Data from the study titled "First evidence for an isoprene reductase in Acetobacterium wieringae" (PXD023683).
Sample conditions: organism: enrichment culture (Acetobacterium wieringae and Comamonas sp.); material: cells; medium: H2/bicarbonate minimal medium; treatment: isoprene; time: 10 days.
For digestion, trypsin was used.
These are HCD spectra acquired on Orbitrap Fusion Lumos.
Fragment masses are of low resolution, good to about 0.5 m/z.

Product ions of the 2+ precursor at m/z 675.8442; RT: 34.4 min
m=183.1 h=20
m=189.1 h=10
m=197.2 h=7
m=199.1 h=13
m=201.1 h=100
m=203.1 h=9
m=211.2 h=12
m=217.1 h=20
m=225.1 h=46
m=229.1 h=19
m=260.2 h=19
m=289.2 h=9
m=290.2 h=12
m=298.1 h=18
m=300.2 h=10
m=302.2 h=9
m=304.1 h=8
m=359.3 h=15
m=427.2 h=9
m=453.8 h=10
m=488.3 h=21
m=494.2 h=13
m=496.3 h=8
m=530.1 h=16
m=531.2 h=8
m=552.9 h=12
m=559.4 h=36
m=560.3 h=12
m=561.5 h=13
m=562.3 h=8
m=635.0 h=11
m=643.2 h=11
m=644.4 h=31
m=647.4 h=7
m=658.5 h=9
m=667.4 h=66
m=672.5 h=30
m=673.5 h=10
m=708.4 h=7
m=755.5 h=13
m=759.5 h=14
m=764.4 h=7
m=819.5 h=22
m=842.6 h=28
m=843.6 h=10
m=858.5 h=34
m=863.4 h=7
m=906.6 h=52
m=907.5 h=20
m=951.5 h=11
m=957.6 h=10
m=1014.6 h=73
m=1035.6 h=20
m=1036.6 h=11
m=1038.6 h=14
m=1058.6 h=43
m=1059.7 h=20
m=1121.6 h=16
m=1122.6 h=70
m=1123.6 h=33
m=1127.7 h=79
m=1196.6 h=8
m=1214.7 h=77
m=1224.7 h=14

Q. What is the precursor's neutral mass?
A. By the relation M = (m/z − 1.00728) × 2, M is 1349.674 Da.

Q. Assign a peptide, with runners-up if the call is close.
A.
- EVSESM[Oxidation]LAEVLK (99%)

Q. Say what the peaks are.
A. 201.1 [a2], 1122.6 [y10], 906.6 [y8], 559.4 [y5], 1123.6 [y10 M+1], 672.5 [y6], 819.5 [y7], 488.3 [y4], 907.5 [y8 M+1], 1035.6 [y9], 229.1 [b2], 260.2 [y2], 298.1 [b3-H2O], 359.3 [y3], 211.2 [b2-H2O], 560.3 [y5 M+1], 1036.6 [y9 M+1], 453.8 [y8²⁺], 673.5 [y6 M+1], 427.2 [b4-H2O], 764.4 [a7], 863.4 [b8]